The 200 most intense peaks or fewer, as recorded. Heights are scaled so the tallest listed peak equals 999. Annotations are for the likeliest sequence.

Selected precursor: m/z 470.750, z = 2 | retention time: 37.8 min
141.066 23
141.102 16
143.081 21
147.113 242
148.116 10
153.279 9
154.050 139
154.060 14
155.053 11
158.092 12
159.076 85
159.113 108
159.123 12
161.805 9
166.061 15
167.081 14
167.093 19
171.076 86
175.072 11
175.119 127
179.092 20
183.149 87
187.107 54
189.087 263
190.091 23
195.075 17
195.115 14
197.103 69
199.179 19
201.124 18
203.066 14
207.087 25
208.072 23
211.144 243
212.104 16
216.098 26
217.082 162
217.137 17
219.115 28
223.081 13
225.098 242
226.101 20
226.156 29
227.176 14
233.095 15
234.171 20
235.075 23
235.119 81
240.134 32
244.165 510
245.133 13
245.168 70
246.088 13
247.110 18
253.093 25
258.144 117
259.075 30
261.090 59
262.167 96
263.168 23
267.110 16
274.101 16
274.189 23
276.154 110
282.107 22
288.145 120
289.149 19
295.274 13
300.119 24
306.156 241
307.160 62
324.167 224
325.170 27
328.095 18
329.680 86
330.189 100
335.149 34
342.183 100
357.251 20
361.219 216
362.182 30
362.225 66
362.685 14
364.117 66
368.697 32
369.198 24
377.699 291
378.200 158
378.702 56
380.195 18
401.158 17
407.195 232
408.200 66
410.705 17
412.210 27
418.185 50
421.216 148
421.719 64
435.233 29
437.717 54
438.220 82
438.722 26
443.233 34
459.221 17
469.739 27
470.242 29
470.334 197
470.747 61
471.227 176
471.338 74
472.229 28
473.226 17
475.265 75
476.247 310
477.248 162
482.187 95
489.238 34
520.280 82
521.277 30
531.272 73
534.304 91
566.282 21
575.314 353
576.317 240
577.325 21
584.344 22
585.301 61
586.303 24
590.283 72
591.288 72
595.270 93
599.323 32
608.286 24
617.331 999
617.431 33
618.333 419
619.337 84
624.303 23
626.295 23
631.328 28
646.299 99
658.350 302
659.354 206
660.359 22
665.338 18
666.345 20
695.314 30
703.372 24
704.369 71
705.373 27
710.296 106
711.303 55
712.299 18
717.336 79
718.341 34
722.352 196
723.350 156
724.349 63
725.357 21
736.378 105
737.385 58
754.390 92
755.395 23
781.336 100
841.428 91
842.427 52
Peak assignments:
147.113 → y1+ +K
276.154 → y2+ +E
407.195 → y3+ +M
520.280 → y4+ +L
617.331 → y5+ +P
754.390 → y6+ +H
377.699 → y6++
841.428 → y7+ +S
187.107 → b2+ +VS
324.167 → b3+ +H
421.216 → b4+ +P
534.304 → b5+ +L
665.338 → b6+ +M
258.144 → y2-H2O+
599.323 → y5-H2O+
736.378 → y6-H2O+
368.697 → y6-H2O++
412.210 → y7-H2O++
306.156 → b3-H2O+
159.113 → a2+
470.747 → prec++
342.183 → internal PLM
435.233 → internal SHPL
471.227 → internal PLME
148.116 → y1+ 13C
307.160 → b3-H2O+ 13C
325.170 → b3+ 13C
369.198 → y6-H2O++ 13C
378.200 → y6++ 13C
378.702 → y6++ 13C2
408.200 → y3+ 13C
472.229 → internal PLME 13C
618.333 → y5+ 13C
619.337 → y5+ 13C2
737.385 → y6-H2O+ 13C
755.395 → y6+ 13C
842.427 → y7+ 13C
Matches:
1) VSHPLMEK (firm, 99%)
Modified residues: none
Theoretical neutral mass: 939.4848 Da
Protein match: ATP synthase gamma chain (atpG, Q6MGM6)
Position in protein: 62-69
Protein's organism: Bdellovibrio bacteriovorus
Observed mass: 939.485 Da
Probable second peptide in the scan: SEM[Oxidation]VDSVR (2+, m/z 469.72): y1+ 175.119, b2+ 217.082, y2+ 274.189, y3+ 361.219, b3+ 364.117, y4+ 476.247, y5+ 575.314, y6+ 722.352

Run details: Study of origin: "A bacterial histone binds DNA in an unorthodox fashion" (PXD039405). Experimental condition: organism: Bdellovibrio bacteriovorus; material: cells; extract: whole cell extract; method: Q Exactive, HCD, 120 min gradient. Digestion of the proteins employed trypsin. Fragmentation was done with HCD.